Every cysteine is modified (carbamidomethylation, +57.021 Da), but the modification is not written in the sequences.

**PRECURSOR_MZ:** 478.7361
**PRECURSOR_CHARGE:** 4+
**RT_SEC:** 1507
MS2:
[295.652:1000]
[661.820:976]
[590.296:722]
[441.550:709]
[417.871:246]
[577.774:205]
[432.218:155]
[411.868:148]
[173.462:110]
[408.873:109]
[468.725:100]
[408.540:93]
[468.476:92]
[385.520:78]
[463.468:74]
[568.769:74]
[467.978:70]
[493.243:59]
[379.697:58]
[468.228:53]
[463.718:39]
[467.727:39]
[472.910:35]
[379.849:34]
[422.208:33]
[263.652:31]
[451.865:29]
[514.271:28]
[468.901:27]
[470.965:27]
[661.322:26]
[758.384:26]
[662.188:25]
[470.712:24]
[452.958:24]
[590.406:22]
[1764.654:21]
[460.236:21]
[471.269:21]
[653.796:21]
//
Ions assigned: 422.208 y3 | 493.243 y4 | 590.296 y5 | 295.652 y5++ | 758.384 y7 | 379.697 y7++ | 577.774 b10++ | 385.520 b10+++ | 417.871 b11+++ | 661.820 b12++ | 441.550 b12+++ | 263.652 y5-CH4SO++ | 568.769 b10-H2O++
Interpretation: [Carbamyl]-HEARPHPQASPAPAM[Oxidation]QK
Assignment confidence: very weak, 35%
Neutral mass: 1910.915 Da

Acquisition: Organism(s): Mus musculus. Digest: trypsin. Note that the data were acquired on LTQ Orbitrap Elite with CID fragmentation.